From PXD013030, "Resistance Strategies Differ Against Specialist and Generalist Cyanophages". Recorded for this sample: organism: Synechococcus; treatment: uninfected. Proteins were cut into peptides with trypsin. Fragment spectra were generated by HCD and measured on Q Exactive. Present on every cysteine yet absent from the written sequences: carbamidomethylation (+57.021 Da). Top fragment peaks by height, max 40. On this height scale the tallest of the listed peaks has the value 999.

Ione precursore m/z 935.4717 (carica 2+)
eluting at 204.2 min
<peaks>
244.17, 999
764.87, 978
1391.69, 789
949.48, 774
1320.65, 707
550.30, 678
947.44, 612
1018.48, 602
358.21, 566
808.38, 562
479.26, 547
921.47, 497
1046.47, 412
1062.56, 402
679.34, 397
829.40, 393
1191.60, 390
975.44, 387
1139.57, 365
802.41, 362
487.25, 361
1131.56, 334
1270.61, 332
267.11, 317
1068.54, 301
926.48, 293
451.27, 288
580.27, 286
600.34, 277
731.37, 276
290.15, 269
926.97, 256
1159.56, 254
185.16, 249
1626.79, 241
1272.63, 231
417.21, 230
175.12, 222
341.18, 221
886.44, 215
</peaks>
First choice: VLEHAEEIFAMIENPK [almost certain, 99%]
Modifications: none
Molecular formula: C84H132N20O26S
Theoretical neutral mass: 1868.9342 Da
Precursor mass error: -2.9 ppm
Explained intensity: 74%
Backbone bonds with an ion: 13 of 15
Measured neutral mass: 1868.929 Da
Residues the ladder does not order: V1-L2, P15-K16
Peak assignments:
<peaks>
244.17, 999 (y2)
764.87, 978 (y13^2)
1391.69, 789 (y12)
949.48, 774 (y8)
1320.65, 707 (y11)
550.30, 678 (b5)
947.44, 612 (unassigned)
1018.48, 602 (unassigned)
358.21, 566 (y3)
808.38, 562 (b7)
479.26, 547 (b4)
921.47, 497 (b8)
1046.47, 412 (unassigned)
1062.56, 402 (y9)
679.34, 397 (b6)
829.40, 393 (y14^2)
1191.60, 390 (y10)
975.44, 387 (unassigned)
1139.57, 365 (b10)
802.41, 362 (y7)
487.25, 361 (y4)
1131.56, 334 (unassigned)
1270.61, 332 (b11)
267.11, 317 (internal-EH)
1068.54, 301 (b9)
926.48, 293 (unassigned)
451.27, 288 (a4)
580.27, 286 (unassigned)
600.34, 277 (y5)
731.37, 276 (y6)
290.15, 269 (unassigned)
926.97, 256 (prec-NH3^2)
1159.56, 254 (unassigned)
185.16, 249 (a2)
1626.79, 241 (b14)
1272.63, 231 (unassigned)
417.21, 230 (unassigned)
175.12, 222 (unassigned)
341.18, 221 (y3-NH3)
886.44, 215 (unassigned)
</peaks>